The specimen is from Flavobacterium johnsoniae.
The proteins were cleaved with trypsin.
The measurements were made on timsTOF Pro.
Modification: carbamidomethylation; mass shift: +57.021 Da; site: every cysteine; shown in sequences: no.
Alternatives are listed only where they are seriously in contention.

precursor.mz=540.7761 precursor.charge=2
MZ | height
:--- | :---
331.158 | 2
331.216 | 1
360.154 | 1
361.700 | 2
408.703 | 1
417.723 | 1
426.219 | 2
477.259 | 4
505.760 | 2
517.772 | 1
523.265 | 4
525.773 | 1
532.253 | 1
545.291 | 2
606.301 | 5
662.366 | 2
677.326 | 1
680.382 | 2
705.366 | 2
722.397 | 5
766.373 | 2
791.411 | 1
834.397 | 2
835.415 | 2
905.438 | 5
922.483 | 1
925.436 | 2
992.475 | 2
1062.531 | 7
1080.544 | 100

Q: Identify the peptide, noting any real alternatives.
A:
- ASAEVEYRR, probability 99%

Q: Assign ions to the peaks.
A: parent = 1080.544, y4-NH3 = 606.301, y7-NH3 = 905.438, y5 = 722.397, y3-NH3 = 477.259, y5 2+ = 361.700, y6-NH3 = 834.397, y8-NH3 = 992.475, y6 2+ = 426.219, y5-NH3 = 705.366, y2 = 331.216, y7 = 922.483, parent-NH3 2+ = 532.253

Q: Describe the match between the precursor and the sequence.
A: The computed m/z is 540.7753; the error is therefore +1.5 ppm.

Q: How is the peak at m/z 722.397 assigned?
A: The signal at m/z 722.397 is annotated y5: the last 5 residues (VEYRR), charge 1+.